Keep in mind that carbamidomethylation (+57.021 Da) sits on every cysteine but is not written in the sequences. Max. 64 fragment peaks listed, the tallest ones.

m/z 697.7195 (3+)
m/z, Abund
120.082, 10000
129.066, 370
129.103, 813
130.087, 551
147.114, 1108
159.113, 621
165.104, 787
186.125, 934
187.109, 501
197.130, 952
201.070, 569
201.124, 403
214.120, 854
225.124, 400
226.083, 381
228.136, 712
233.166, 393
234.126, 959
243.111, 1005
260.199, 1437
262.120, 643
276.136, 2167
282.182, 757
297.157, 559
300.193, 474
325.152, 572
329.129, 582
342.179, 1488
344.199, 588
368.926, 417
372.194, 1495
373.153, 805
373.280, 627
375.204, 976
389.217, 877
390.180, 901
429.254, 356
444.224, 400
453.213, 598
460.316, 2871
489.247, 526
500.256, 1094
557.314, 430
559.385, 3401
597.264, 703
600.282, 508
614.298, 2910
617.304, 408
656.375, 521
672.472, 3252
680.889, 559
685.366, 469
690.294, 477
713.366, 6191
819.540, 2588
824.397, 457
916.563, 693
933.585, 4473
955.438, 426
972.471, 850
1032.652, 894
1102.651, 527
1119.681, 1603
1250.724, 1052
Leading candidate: [Gln->pyro-Glu]-QIFQNVQMSVNFLVSLLK, tentative / [Gln->pyro-Glu]-QLFQNVQMSVNFLVSLLK, tentative
Observed mass: 2090.137 Da
Marked peaks under the best match:
Imm-F: 120.082
y1-H2O: 129.103
y1-NH3: 130.087
y1: 147.114
internal-SV-CO: 159.113
internal-NV-CO: 186.125
internal-SV: 187.109
a2: 197.130
internal-SL: 201.124
internal-NV: 214.120
b2: 225.124
internal-VQ: 228.136
internal-NF-CO: 234.126
internal-QN: 243.111
y2: 260.199
internal-NF: 262.120
internal-FQ: 276.136
internal-LVS-H2O: 282.182
internal-LVS: 300.193
internal-QNV: 342.179
a3: 344.199
b3: 372.194
y3: 373.280
internal-NFL: 375.204
internal-FQN: 390.180
y4: 460.316
internal-FQNV: 489.247
b4: 500.256
y5: 559.385
b5-NH3: 597.264
b5: 614.298
y6: 672.472
y12-H2O++: 680.889
b6: 713.366
y7: 819.540
b7-NH3: 824.397
y8-NH3: 916.563
y8: 933.585
b8-NH3: 955.438
b8: 972.471
y9: 1032.652
y10-NH3: 1102.651
y10: 1119.681
y11: 1250.724

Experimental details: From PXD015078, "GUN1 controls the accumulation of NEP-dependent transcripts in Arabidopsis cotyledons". Taxon: Arabidopsis thaliana. Soluble protein extracts from 6-day-old seedlings grown on plates with or without the plastid translation inhibitor lincomycin were analysed by DDA proteomics to find chloroplast transit peptide fragments. Wild type and gun1 mutants were compared; the runs here are wild type (Col-0) only. Conditions of this sample: strain: Col-0; genotype: wild type; material: seedlings (cotyledons); treatment: lincomycin; time: 6 days after sowing; extract: soluble protein fraction. Digestion was done with trypsin. Instrument | Q Exactive.